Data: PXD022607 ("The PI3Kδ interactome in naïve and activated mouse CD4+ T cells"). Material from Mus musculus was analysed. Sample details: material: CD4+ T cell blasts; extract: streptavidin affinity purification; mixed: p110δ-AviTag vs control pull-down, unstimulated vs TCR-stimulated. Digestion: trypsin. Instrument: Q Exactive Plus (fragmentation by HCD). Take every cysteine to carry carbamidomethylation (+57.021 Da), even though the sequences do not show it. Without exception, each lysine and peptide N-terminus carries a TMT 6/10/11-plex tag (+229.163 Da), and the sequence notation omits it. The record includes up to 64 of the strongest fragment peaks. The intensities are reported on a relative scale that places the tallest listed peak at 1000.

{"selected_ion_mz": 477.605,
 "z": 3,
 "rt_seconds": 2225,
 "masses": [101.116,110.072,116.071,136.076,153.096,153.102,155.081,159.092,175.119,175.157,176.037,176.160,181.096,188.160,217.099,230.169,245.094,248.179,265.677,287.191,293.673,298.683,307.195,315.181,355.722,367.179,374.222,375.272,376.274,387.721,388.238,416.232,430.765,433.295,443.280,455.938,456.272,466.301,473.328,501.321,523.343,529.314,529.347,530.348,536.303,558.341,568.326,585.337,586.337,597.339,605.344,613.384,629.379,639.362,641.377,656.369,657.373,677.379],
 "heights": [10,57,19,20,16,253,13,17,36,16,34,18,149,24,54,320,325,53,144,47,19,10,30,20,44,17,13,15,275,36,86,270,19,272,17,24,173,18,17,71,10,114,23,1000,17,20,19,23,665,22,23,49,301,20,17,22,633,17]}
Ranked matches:
1) GQ(deam)IGAPM(ox)PGK (99%)
Formula: C57[13C]8H109N13[15N]2O18S | Matched intensity: 82% | Bond coverage: 9 of 9 | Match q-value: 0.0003
Fragment annotation: [(530.35, "y3"), (586.34, "b4"), (657.37, "b5"), (245.09, "int PM(ox)"), (230.17, "whole tag"), (629.38, "a5"), (376.27, "y1"), (433.30, "y2"), (416.23, "b2"), (456.27, "precursor-CH4SO+++"), (265.68, "y3++"), (529.31, "b3"), (388.24, "a2"), (501.32, "a3"), (217.10, "int PM(ox)-CO"), (613.38, "y4-CH4SO"), (287.19, "b1"), (355.72, "y5-CH4SO++"), (387.72, "y5++"), (558.34, "a4"), (639.36, "b5-H2O"), (568.33, "b4-H2O"), (677.38, "y4"), (155.08, "int PG")]